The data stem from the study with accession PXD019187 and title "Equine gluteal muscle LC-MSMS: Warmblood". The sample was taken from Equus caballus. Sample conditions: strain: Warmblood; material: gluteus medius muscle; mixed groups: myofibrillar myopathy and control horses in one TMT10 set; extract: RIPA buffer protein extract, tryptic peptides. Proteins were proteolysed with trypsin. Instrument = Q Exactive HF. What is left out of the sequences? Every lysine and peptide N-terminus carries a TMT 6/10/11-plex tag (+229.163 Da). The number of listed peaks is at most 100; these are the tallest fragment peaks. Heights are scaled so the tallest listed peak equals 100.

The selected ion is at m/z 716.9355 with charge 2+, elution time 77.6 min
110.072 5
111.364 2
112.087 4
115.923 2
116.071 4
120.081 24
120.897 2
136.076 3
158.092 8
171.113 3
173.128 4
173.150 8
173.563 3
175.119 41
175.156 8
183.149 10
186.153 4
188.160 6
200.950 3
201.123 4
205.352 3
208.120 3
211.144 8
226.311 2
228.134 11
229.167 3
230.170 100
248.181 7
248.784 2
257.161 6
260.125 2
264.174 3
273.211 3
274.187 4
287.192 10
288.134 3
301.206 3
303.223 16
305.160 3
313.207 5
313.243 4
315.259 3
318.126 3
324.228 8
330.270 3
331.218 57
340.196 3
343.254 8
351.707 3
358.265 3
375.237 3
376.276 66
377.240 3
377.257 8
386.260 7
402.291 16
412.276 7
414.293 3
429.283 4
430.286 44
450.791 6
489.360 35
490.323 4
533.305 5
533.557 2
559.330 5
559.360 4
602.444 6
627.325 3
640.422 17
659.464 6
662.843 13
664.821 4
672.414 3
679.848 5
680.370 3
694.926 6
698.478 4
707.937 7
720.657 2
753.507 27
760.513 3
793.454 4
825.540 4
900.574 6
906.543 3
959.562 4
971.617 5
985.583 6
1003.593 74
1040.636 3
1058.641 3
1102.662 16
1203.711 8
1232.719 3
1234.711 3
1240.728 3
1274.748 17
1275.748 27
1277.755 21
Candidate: TVPLLFASTVR [99%]
Mods: only the fixed ones
Calculated mass: 1431.8652 Da
Precursor error: -6.1 ppm
Share of listed intensity explained: 56%
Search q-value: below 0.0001
Protein match: Arachidonate--CoA ligase (SLC27A4, A0A9L0RBB4)
Location: 33-43
Fragment annotation:
mz,ion
175.119,y1
274.187,y2
375.237,y3
533.305,y5
680.370,y6
793.454,y7
906.543,y8
1003.593,y9
1102.662,y10
331.218,b1
430.286,b2
640.422,b4
753.507,b5
900.574,b6
971.617,b7
1058.641,b8
158.092,y1-NH3
257.161,y2-NH3
985.583,y9-H2O
412.276,b2-H2O
1040.636,b8-H2O
303.223,a1
402.291,a2
707.937,prec-H2O(2+)
173.128,int TV-CO
183.149,int PL-CO
201.123,int TV
211.144,int PL
260.125,int AST
324.228,int PLL
112.087,imm. R-NH3
120.081,imm. F
230.170,cleaved tag